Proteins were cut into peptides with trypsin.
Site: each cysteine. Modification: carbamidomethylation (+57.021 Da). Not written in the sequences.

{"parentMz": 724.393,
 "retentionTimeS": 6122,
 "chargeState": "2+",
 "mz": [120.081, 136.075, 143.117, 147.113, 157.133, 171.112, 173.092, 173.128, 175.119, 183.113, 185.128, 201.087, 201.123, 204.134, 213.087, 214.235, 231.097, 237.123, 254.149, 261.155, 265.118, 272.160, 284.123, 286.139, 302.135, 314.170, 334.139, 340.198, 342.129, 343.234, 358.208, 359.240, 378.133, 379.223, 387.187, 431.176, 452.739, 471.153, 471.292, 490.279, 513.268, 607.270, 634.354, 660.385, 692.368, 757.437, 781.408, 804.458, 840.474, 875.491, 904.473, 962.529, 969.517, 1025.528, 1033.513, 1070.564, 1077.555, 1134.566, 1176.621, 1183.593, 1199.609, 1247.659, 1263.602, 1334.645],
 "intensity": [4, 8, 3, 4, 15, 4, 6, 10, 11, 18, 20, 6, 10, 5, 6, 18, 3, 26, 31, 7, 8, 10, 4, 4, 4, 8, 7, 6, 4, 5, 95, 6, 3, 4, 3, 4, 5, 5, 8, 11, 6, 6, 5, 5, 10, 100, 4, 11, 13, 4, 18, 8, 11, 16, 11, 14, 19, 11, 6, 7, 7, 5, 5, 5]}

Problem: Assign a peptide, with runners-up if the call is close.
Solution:
* VTAVDSAGLYIPGGK (confident)

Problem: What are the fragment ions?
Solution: 147.113 y1, 204.134 y2, 261.155 y3, 358.208 y4, 471.292 y5, 634.354 y6, 804.458 y8, 875.491 y9, 962.529 y10, 1077.555 y11, 1176.621 y12, 1247.659 y13, 201.123 b2, 272.160 b3, 340.198 y4-H2O, 183.113 b2-H2O, 254.149 b3-H2O, 173.128 a2, 284.123 int. VDS-H2O, 286.139 int. AVD, 302.135 int. VDS, 387.187 int. TAVD, 136.075 Y immonium
Likely also present: IAETEM[+15.9949]PGLMALR/2 at m/z 724.37, with 175.119 y1, 185.128 b2, 314.170 b3, 359.240 y3, 490.279 y4, 660.385 y6, 757.437 y7, 904.473 y8, 1033.513 y9, 1134.566 y10, 1263.602 y11, 1334.645 y12